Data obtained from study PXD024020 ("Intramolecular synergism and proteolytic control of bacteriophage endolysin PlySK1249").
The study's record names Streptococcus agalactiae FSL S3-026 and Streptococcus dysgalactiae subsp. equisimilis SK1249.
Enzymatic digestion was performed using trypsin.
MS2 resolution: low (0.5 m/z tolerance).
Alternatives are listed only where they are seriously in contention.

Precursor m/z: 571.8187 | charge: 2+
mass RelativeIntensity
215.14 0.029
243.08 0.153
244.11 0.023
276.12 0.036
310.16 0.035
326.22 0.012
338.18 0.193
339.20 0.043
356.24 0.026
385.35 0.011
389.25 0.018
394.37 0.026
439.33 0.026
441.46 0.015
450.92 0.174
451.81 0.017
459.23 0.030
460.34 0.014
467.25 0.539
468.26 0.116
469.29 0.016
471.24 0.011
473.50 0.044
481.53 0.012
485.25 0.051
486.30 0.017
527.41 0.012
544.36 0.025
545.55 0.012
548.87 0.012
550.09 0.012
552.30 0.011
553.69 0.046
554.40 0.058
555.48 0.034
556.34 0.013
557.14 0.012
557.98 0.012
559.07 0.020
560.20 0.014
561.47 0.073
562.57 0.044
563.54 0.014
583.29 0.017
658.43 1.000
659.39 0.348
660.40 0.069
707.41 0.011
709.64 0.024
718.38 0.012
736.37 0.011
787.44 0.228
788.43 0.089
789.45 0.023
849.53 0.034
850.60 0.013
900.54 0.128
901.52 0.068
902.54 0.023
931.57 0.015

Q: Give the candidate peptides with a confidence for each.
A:
* EIIEPTAIEK - 0.99

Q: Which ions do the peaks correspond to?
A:
a2 215.14
b2 243.08
y2 276.12
b3-H2O 338.18
b3 356.24
y7++ 394.37
y8++ 450.92
b4-H2O 467.25
b4-H2O M+1 468.26
b4 485.25
b4 M+1 486.30
y5-NH3 544.36
y5-NH3 M+1 545.55
a5 554.40
y5 561.47
y6 658.43
y6 M+1 659.39
y7 787.44
y7 M+1 788.43
b8-H2O 849.53
b8-H2O M+1 850.60
y8 900.54
y8 M+1 901.52

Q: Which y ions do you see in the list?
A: y2, y5, y6, y7 and y8.

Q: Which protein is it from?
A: Sortase (NCTC8185_01744, A0A0H1MYU1, Streptococcus agalactiae), residues 153 to 162 (other genes whose proteins hold it: 2).

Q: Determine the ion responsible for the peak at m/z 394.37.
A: The peak at m/z 394.37 is y7++: the last 7 residues (EPTAIEK), charge 2+.

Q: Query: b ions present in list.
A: b2, b3 and b4.